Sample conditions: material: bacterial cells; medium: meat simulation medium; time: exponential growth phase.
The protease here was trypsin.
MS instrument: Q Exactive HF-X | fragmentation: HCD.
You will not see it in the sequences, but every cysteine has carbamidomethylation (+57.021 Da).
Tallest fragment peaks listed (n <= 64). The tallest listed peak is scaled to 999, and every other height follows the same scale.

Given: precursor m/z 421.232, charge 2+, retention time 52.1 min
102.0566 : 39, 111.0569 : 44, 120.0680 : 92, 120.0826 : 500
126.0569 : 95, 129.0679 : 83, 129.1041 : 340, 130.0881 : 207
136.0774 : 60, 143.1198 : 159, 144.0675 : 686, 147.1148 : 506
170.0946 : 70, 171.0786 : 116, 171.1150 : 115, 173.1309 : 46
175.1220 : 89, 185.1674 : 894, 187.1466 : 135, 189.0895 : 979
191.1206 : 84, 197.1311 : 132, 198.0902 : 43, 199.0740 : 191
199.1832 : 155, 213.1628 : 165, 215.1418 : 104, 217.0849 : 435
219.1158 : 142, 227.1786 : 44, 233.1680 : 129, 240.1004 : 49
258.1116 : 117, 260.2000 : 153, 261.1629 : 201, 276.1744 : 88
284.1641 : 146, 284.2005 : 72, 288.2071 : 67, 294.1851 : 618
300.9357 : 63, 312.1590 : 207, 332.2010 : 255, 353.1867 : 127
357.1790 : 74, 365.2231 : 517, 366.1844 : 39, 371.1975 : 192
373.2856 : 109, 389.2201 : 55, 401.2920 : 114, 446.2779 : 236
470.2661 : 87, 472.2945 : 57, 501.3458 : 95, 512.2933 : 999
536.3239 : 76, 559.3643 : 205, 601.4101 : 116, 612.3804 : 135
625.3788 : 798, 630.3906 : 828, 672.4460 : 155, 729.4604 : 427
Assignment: DTLFAFK (secure, 99%)
Molecular formula: C41H60N8O11; Intensity explained: 53%; Bonds covered: 5 of 6; Observed mass: 840.449 Da; Order taken from the database: D1-T2
Fragment annotation:
147.1148 y1
294.1851 y2
365.2231 y3
512.2933 y4
625.3788 y5
217.0849 b2
129.1041 y1-H2O
130.0881 y1-NH3
276.1744 y2-H2O
199.0740 b2-H2O
312.1590 b3-H2O
189.0895 a2
187.1466 int(TL-CO)
191.1206 int(FA-CO)
197.1311 int(TL-H2O)
215.1418 int(TL)
219.1158 int(FA)
233.1680 int(LF-CO)
261.1629 int(LF)
332.2010 int(LFA)
366.1844 int(FAF)
120.0826 Imm-F